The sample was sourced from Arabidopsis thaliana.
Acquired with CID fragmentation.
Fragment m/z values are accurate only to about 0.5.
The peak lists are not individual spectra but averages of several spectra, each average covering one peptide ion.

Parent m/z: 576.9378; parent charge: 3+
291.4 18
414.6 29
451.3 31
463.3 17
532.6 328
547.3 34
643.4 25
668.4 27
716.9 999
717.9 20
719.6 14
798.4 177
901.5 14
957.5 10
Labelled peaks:
ion	m/z
y(4)	668.4
y(5)++	414.6
y(6)	957.5
b(5)	643.4
b(7)	901.5
b(7)++	451.3
b(10)++	716.9
b(11)++	798.4
Ranked matches: {"[+144.1021]-TNPADEEC[+57.0215]K[+144.1021]VYD": "high"}
Molecular formula: C67[13C]6H113N17[15N]2O27S; Bond coverage: 6 of 11; Order not shown by the fragments: T1-D5, K9-V10